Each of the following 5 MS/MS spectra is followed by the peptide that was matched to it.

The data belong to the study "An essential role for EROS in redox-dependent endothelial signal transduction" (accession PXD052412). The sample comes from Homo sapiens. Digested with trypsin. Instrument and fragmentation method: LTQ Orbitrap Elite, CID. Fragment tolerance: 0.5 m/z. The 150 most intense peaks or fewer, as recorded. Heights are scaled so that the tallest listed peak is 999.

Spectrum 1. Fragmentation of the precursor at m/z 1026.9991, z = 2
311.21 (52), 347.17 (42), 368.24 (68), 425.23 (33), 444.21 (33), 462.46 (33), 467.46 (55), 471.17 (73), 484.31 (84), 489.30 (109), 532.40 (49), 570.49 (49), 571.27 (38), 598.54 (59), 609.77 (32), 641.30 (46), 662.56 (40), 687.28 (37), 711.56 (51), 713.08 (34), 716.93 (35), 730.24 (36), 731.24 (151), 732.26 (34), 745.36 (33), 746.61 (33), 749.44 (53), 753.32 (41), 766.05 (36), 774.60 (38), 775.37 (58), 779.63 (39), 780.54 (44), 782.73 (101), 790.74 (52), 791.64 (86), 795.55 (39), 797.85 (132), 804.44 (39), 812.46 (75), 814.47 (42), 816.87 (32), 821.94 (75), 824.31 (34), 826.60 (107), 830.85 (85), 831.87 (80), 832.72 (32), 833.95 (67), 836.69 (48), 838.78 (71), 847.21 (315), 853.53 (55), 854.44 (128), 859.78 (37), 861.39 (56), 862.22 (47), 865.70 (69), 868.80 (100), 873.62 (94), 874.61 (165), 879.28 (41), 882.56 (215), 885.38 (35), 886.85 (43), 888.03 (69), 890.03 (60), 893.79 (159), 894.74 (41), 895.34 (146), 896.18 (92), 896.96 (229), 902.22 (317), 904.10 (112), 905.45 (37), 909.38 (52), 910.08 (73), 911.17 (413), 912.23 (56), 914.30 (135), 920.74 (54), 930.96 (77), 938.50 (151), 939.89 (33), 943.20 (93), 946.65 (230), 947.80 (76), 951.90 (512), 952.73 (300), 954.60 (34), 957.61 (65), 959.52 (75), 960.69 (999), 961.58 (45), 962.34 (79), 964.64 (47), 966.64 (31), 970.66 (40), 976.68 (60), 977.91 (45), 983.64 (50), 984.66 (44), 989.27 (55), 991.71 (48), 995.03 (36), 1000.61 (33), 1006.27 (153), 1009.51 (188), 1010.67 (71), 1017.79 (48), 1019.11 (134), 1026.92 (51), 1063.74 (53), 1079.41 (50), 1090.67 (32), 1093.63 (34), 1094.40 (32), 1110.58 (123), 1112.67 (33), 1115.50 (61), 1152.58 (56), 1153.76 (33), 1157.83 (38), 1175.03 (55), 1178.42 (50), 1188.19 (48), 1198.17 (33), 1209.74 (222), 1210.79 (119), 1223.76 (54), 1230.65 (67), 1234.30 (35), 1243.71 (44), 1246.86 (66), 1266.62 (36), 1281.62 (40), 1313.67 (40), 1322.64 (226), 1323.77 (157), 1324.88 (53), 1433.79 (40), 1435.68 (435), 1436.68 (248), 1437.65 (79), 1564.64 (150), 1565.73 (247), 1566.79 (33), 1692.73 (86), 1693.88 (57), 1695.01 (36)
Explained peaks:
489.30 y5
731.24 y7 +LE
896.96 y17++
641.30 b5
1110.58 b10
1209.74 b11 +V
1322.64 b12 +L
1435.68 b13 +L
1564.64 b14 +E
1692.73 b15 +Q
847.21 b15++
882.56 b16++ +A
911.17 b17++ +G
960.69 b18++ +V
471.17 y5-H2O
830.85 y16-H2O++
347.17 a3
824.31 a8
732.26 y7 13C
1210.79 b11 13C
1323.77 b12 13C
1436.68 b13 13C
1693.88 b15 13C
Call: FLNEHPGGEEVLLEQAGVD
ID confidence: 99%
Other contenders: n/a
Molecular formula: C90H137N23O32
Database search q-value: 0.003
Taxon: Homo sapiens
Order not fixed by the main ion series: F1-L2, N3-H5, P6-E10

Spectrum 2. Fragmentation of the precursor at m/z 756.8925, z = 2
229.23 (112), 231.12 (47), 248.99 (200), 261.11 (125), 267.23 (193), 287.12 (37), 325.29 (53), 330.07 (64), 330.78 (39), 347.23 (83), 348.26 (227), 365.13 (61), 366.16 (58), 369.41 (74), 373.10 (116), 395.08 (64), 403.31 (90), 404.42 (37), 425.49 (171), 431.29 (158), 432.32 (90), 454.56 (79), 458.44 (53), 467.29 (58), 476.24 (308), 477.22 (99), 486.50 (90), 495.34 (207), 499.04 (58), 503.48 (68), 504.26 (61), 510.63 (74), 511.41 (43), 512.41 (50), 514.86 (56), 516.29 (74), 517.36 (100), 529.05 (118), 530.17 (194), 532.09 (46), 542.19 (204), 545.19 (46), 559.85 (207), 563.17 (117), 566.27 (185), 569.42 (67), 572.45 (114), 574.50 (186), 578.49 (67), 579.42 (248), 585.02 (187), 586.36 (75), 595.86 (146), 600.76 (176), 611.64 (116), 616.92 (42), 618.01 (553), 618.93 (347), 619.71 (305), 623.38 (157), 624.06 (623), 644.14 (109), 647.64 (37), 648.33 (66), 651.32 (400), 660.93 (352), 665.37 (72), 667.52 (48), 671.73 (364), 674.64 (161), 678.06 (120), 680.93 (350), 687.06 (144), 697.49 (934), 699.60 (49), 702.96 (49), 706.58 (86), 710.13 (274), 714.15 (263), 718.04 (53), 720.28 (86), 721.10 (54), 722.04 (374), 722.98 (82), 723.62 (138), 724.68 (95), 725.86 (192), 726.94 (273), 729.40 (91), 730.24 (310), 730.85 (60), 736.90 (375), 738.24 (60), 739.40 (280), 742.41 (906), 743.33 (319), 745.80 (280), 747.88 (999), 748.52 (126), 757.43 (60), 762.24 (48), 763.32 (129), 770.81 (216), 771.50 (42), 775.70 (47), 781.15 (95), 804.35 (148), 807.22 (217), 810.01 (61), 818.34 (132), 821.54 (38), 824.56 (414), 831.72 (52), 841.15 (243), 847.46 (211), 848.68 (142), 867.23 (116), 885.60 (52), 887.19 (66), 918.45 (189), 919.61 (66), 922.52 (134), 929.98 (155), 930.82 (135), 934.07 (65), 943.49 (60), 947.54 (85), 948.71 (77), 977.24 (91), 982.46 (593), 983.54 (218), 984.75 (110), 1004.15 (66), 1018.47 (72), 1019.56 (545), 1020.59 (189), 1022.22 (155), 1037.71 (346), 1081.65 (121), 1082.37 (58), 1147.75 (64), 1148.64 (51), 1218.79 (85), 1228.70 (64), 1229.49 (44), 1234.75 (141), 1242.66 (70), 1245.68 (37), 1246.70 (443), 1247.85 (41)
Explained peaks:
267.23 y2 +FT
495.34 y4 +EV
566.27 y5 +A
665.37 y6 +V
1037.71 y9 +PFQ
261.11 b2 +FL
348.26 b3 +S
476.24 b4 +Q
720.28 b6 +PF
947.54 b8 +QV
1018.47 b9 +A
1246.70 b11 +EV
922.52 y8-H2O
330.07 b3-H2O
1228.70 b11-H2O
747.88 prec-H2O++
477.22 b4 13C
1247.85 b11 13C
Call: FLSQPFQVAEVFT
ID confidence: 99%
Other contenders: n/a
Molecular formula: C73H105N15O20
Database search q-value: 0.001
Taxon: Homo sapiens
Order not fixed by the main ion series: F1-L2, P5-F6, E10-V11, F12-T13

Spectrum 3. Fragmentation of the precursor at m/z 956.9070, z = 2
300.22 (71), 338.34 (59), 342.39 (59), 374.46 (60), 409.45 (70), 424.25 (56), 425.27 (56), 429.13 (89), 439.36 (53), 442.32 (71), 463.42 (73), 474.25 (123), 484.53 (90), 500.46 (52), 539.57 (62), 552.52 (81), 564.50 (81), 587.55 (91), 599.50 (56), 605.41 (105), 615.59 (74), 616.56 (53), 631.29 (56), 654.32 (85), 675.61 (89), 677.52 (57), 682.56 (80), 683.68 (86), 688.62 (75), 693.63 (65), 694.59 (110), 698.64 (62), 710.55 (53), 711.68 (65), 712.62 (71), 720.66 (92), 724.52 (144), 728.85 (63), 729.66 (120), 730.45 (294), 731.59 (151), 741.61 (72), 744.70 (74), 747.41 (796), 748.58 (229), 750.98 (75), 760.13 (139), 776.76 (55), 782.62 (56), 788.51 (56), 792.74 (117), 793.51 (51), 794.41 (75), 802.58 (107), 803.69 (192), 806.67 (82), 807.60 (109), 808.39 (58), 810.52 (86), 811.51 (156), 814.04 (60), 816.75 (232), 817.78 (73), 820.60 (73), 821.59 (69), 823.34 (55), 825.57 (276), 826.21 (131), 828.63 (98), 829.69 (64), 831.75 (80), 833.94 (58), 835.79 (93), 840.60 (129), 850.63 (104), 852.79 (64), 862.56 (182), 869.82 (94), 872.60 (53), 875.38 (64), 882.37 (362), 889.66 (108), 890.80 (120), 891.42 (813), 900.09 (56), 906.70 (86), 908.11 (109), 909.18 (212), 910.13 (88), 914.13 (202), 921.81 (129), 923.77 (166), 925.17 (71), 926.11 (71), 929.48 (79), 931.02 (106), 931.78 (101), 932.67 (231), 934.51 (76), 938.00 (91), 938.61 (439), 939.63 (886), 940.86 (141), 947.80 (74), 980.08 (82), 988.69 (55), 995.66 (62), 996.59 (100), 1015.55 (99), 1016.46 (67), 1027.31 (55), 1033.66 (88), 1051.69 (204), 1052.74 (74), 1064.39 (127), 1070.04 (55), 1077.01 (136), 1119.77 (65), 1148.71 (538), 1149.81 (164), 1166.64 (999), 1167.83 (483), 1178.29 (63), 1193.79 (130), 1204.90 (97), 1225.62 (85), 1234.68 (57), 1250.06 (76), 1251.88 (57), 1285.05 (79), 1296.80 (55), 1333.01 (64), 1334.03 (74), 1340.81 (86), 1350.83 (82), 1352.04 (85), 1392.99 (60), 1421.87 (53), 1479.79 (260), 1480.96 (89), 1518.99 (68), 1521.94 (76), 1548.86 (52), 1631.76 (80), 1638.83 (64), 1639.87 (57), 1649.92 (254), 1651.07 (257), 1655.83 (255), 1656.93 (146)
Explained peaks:
747.41 y7
862.56 y8 +D
1193.79 y11 +TET
1655.83 y15
442.32 b4
605.41 b5 +Y
1051.69 b9
1166.64 b10 +D
1350.83 b12 +PS
1479.79 b13 +E
1649.92 b15 +GL
730.45 y7-NH3
1638.83 y15-NH3
338.34 b3-NH3
1033.66 b9-H2O
1148.71 b10-H2O
731.59 y7-NH3 13C
748.58 y7 13C
1052.74 b9 13C
1149.81 b10-H2O 13C
1167.83 b10 13C
1480.96 b13 13C
1639.87 y15-NH3 13C
1651.07 b15 13C
1656.93 y15 13C
Call: EKPSYDTETDPSEGLMN
ID confidence: 99%
Other contenders: n/a
Molecular formula: C79H121N19O34S
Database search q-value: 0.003
Taxon: Homo sapiens
Order not fixed by the main ion series: E1-K2, P3-S4, T7-T9, P11-S12, G14-L15, M16-N17

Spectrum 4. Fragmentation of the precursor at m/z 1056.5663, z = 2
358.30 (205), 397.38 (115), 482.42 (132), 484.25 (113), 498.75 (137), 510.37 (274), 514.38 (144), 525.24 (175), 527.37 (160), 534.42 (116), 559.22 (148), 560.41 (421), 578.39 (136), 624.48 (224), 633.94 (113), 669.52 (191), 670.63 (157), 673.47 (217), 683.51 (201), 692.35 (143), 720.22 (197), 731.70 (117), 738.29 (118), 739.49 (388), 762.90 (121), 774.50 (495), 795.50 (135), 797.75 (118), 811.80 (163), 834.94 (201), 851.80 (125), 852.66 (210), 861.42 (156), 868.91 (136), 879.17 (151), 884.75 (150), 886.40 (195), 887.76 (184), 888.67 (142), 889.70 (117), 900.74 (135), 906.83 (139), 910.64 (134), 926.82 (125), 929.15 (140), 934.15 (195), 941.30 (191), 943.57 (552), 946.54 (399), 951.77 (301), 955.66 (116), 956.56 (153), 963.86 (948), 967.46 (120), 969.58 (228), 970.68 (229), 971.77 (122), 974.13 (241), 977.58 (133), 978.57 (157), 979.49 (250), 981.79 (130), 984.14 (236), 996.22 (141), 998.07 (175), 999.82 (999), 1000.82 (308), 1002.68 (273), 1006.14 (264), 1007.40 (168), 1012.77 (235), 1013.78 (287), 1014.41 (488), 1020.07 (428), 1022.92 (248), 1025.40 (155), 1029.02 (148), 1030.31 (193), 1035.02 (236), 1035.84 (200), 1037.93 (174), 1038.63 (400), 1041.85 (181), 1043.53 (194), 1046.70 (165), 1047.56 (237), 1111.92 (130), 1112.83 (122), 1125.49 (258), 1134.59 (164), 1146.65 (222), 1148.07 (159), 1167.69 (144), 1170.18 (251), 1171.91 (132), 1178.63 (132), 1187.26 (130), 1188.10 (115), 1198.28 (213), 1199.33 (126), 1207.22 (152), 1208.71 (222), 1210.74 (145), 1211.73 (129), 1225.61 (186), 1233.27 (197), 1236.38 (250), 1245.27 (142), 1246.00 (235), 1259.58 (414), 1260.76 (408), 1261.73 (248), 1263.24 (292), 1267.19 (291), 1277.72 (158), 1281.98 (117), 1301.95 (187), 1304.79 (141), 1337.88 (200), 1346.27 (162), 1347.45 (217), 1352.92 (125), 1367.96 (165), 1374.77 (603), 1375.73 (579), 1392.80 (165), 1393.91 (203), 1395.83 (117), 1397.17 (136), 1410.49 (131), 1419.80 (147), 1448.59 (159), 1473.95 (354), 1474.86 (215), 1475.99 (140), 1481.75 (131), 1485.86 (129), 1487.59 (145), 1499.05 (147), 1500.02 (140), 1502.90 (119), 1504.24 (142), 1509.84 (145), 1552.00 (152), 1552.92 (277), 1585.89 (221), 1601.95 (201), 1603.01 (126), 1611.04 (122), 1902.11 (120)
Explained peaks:
358.30 y3 +PNK
560.41 y5 +TT
673.47 y6 +I
774.50 y7 +T
1259.58 y12
1374.77 y13 +D
1473.95 y14 +V
1601.95 y15 +Q
999.82 y19++
397.38 b4
510.37 b5 +I
852.66 b8 +QVD
482.42 a5
1260.76 y12 13C
1375.73 y13 13C
1474.86 y14 13C
1603.01 y15 13C
Call: IPEGIQVDSDGLITITTPNK isolated at M+1
ID confidence: 98%
Other contenders: n/a
Molecular formula: C92H155N23O33
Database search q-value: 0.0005
Taxon: Homo sapiens
Order not fixed by the main ion series: P2-G4, S9-I13, P18-K20

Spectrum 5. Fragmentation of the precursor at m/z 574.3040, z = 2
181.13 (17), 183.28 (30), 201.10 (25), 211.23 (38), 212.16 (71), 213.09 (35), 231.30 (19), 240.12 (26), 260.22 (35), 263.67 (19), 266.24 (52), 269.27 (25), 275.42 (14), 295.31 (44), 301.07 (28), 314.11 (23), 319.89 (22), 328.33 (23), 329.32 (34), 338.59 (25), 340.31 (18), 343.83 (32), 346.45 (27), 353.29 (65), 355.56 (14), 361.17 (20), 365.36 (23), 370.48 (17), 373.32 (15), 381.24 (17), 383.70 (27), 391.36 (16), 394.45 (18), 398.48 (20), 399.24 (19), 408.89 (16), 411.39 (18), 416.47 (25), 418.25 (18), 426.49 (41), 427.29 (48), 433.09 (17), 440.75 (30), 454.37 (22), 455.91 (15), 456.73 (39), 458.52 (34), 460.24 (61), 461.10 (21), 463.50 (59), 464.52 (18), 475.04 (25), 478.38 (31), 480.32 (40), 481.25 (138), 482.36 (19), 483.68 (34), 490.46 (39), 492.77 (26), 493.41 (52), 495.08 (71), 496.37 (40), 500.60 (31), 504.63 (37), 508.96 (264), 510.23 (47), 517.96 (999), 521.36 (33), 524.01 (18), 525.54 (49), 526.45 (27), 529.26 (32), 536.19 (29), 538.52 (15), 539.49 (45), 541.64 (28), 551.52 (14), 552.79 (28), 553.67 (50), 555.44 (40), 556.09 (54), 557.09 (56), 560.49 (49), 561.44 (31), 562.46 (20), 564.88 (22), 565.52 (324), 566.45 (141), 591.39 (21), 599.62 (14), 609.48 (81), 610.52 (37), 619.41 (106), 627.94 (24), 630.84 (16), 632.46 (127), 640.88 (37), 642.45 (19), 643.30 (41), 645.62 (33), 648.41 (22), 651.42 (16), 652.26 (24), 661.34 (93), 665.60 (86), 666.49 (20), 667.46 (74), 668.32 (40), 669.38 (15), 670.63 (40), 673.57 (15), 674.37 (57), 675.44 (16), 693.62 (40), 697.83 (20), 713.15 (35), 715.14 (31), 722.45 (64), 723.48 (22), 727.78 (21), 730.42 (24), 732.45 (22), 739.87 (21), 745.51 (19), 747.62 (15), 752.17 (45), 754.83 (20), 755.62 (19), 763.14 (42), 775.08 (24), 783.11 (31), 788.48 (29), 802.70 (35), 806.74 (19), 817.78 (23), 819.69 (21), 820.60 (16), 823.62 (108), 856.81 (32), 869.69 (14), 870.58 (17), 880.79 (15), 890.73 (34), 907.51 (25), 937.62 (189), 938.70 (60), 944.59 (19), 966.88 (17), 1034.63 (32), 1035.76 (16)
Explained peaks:
269.27 y2 +SY
481.25 y4 +PD
609.48 y5 +K
722.45 y6 +L
823.62 y7 +T
937.62 y8 +N
1034.63 y9 +P
517.96 y9++
211.23 b2 +LP
539.49 b5 +NTL
667.46 b6 +K
591.39 y5-H2O
508.96 y9-H2O++
521.36 b5-H2O
183.28 a2
565.52 prec-H2O++
482.36 y4 13C
610.52 y5 13C
668.32 b6 13C
723.48 y6 13C
938.70 y8 13C
1035.76 y9 13C
Call: LPNTLKPDSY
ID confidence: 99%
Other contenders: n/a
Molecular formula: C52H82N12O17
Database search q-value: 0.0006
Taxon: Homo sapiens
Order not fixed by the main ion series: P7-D8, S9-Y10